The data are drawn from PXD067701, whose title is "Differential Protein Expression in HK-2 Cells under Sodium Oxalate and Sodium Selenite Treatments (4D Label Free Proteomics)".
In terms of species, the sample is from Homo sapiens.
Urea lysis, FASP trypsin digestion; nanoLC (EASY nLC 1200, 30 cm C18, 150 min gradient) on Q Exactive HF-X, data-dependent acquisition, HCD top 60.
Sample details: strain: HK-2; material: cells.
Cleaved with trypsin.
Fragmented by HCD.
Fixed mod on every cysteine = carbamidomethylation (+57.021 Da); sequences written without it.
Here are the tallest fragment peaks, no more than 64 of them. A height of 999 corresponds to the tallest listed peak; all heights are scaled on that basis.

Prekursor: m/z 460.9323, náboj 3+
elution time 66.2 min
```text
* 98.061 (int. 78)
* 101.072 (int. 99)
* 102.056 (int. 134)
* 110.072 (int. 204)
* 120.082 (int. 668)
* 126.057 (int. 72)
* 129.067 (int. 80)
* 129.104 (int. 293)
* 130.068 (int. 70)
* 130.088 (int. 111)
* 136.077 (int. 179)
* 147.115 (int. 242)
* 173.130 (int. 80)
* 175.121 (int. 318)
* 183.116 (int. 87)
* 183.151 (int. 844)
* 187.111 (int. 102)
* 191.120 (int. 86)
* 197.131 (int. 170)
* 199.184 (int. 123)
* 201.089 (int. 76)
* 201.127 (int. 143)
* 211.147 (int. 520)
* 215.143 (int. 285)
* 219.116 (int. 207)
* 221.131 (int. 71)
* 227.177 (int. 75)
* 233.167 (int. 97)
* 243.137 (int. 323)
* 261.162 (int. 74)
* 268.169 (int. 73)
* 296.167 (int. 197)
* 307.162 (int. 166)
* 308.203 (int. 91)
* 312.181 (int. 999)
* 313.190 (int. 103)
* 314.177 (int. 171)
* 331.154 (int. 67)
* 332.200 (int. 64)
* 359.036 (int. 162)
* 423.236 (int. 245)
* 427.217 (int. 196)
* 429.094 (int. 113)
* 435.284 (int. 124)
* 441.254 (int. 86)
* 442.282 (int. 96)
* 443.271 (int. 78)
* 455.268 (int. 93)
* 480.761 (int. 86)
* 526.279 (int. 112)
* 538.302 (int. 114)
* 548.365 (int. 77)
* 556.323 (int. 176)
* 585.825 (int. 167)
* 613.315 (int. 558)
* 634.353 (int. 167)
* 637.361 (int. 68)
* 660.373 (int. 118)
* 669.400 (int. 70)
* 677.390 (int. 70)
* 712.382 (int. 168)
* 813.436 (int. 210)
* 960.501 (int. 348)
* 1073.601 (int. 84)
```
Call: IPPLFTVSVDHR
Confidence: confident
Elemental formula: C64H101N17O17
Theoretical neutral mass: 1379.7561 Da
Mass error: +13.7 ppm
Bond coverage: 11 of 11
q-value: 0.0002
Peptide ends: one end was not made by the enzyme
Peak identities:
y2: 312.181
a2: 183.151
immonium F: 120.082
y5: 613.315
b2: 211.147
y8: 960.501
y1: 175.121
y11+++: 423.236
y7: 813.436
immonium H: 110.072
y3: 427.217
PPLFT internal: 556.323
y6: 712.382
y10++: 585.825
y11++: 634.353
y5++: 307.162
TV internal: 201.127
y4: 526.279
VS internal: 187.111
LF-CO internal: 233.167
PPLF internal: 455.268
b3: 308.203
TV-H2O internal: 183.116
y8++: 480.761
y9: 1073.601
TV-CO internal: 173.130
LF internal: 261.162
b6: 669.400